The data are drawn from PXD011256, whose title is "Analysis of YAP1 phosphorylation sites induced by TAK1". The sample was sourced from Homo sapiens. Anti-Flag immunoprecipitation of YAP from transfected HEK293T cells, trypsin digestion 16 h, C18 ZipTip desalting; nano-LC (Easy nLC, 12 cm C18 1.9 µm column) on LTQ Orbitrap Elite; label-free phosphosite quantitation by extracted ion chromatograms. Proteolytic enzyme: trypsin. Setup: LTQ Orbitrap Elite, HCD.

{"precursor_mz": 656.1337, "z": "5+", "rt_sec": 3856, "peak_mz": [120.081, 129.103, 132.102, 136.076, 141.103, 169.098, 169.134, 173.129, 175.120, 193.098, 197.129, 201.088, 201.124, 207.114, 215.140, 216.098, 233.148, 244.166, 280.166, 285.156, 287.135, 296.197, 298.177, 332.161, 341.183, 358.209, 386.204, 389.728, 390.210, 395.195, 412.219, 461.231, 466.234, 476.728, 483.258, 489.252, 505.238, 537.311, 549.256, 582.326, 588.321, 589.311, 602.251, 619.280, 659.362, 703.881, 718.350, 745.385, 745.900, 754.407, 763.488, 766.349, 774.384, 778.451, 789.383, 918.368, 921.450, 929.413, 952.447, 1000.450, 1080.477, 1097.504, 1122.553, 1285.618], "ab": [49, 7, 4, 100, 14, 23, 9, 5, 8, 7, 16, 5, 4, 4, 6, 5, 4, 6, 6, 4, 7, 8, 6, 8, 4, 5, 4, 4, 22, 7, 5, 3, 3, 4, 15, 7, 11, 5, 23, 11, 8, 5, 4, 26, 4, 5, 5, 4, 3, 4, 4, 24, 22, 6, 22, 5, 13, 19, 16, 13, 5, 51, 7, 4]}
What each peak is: y1+ = 175.120, y3+ = 390.210, y4+ = 505.238, y5+ = 619.280, y6+ = 766.349, y7+ = 929.413, y8+ = 1000.450, y9+ = 1097.504, y9++ = 549.256, b6+ = 718.350, b7+ = 789.383, b7++ = 395.195, b8+ = 952.447, b8++ = 476.728, b10+ = 1122.553, b11+ = 1285.618, y5-NH3+ = 602.251, y9-NH3+ = 1080.477, b3-CH4SO+ = 341.183, internal PA-CO = 141.103, internal PA = 169.098, internal PV-CO = 169.134, internal VT-CO = 173.129, internal PV = 197.129, internal AE = 201.088, internal VT = 201.124, internal IT = 215.140, internal TN = 216.098, internal PVT-H2O = 280.166, internal NAV = 285.156, internal TNA = 287.135, internal PVT = 298.177, internal PAY = 332.161, internal VTNA = 386.204, internal PVTN = 412.219, internal PVTNA = 483.258, internal PVTNAV = 582.326, F immonium = 120.081, Y immonium = 136.076
Rank 1: M(+15.99)KEIAEAYLGYPVTNAVITVPAYFNDSQR (prob. 0.99)
PTMs: oxidation on M1
Elemental formula: C148H226N36O46S
Theoretical neutral mass: 3275.6173 Da
Backbone bonds with an ion: 13 of 28
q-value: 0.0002
Order not fixed by the main ion series: M1-E6, L9-G10, P12-V20, S27-Q28